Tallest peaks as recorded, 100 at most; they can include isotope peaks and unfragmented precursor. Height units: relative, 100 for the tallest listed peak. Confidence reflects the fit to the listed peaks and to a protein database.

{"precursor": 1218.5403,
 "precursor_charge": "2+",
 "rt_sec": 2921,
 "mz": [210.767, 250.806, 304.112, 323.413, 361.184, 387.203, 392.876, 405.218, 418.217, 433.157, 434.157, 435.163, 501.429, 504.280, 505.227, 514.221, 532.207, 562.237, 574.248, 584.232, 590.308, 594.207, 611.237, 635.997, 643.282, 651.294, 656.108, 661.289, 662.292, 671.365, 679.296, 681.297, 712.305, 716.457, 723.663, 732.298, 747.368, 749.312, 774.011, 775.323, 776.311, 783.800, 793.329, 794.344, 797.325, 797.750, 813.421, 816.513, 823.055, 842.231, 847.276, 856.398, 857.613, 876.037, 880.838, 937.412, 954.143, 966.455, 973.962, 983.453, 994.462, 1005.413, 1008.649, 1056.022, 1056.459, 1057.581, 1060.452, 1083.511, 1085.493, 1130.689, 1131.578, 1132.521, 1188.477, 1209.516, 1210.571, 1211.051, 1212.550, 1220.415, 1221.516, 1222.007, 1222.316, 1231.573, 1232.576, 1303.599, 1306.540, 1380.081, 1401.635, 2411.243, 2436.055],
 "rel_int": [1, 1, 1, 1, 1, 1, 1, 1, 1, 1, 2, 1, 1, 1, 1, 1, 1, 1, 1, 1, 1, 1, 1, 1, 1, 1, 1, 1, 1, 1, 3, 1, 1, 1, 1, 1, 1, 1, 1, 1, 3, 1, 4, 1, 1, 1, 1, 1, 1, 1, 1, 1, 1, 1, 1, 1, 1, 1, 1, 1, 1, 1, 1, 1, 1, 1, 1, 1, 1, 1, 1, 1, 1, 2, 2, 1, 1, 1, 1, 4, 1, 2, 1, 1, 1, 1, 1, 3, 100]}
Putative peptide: SESEVFNPDEATFMDFSVEQK
Est. probability: 90%
Calculated mass: 2435.0475 Da
Mass error: +7.6 ppm
Intensity explained: 72%
Bond coverage: 9 of 20
Organism: Flavobacterium johnsoniae
Precursor neutral mass: 2435.066 Da
Order not shown by the fragments: S1-S3, V5-F6, P8-D9, E10-A11, M14-F16, S17-K21
Fragment assignments: 590.308 (y5), 983.453 (y8), 1231.573 (y10), 304.112 (b3), 433.157 (b4), 679.296 (b6), 793.329 (b7), 1005.413 (b9), 1306.540 (b12), 643.282 (y11-NH3^2), 514.221 (b5-H2O), 661.289 (b6-H2O), 775.323 (b7-H2O), 776.311 (b7-NH3), 1188.477 (b11-NH3), 651.294 (a6), 1209.516 (precursor-H2O^2), 2436.055 (precursor), 662.292 (b6-H2O+i), 1232.576 (y10+i)

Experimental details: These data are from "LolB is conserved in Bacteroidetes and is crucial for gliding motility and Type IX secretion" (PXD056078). The sample is from Flavobacterium johnsoniae. For digestion, trypsin was used. Data were collected on timsTOF Pro.